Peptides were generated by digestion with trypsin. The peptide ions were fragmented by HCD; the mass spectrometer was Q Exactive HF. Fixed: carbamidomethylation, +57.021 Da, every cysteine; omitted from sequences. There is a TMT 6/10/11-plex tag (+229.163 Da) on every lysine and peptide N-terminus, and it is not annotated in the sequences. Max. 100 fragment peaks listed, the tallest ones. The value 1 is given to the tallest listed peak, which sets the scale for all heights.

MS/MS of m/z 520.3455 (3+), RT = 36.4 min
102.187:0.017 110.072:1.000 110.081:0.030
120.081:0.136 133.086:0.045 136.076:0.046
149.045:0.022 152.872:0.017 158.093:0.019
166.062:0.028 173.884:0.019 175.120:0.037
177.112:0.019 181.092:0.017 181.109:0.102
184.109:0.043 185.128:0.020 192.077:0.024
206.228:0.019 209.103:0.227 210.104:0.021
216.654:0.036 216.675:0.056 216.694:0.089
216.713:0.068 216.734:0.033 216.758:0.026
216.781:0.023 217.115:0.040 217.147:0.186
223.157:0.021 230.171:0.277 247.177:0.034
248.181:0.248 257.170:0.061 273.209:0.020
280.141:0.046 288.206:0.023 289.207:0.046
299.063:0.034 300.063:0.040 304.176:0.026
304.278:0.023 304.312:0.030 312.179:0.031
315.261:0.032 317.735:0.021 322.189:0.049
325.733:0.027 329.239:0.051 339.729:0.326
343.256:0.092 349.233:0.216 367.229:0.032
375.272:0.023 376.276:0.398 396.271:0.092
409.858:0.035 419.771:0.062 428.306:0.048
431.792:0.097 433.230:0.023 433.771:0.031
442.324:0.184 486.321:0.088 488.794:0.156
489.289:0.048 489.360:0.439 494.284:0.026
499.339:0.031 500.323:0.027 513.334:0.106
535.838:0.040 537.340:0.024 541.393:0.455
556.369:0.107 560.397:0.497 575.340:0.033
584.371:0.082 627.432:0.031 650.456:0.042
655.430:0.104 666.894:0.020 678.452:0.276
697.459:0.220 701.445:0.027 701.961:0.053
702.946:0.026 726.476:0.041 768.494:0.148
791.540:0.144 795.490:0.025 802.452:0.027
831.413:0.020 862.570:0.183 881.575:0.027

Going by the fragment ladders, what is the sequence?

The precursor ion at m/z 520.3455 carries charge 3+, so its neutral mass is 1558.015 Da.

The y series goes from the C-terminus, and its starting value is water plus a proton (19.018):
y1 376.276: +357.258 = K(+229.16)
y2 489.360: +113.084 = L/I
y3 560.397: +71.037 = A
y4 697.459: +137.062 = H
y5 768.494: +71.035 = A
y6 881.575: +113.081 = L/I
Gap from the last y ion to MH+: 677.45 = residues not identified by this step

b ladder as read from the N-terminus, with a proton (1.007) as the base:
b1 343.256: +342.249 = L/I with the terminal +229.16
b2 442.324: +99.068 = V
b3 541.393: +99.069 = V
b4 678.452: +137.059 = H
b5 791.540: +113.088 = L/I
b6 862.570: +71.030 = A

Matched to IVVHLAHALK, 1558.012 Da calc. Note that the steps do not separate L from I.

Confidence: confident
Annotation:
m/z 376.276: y1
m/z 489.360: y2
m/z 560.397: y3
m/z 697.459: y4
m/z 349.233: y4 2+
m/z 768.494: y5
m/z 881.575: y6
m/z 343.256: b1
m/z 442.324: b2
m/z 541.393: b3
m/z 678.452: b4
m/z 339.729: b4 2+
m/z 791.540: b5
m/z 396.271: b5 2+
m/z 862.570: b6
m/z 431.792: b6 2+
m/z 500.323: b7 2+
m/z 535.838: b8 2+
m/z 315.261: a1
m/z 650.456: a4
m/z 181.109: int. AH-CO
m/z 185.128: int. LA
m/z 209.103: int. AH
m/z 280.141: int. AHA
m/z 322.189: int. HLA
m/z 110.072: imm. H
m/z 230.171: tag ion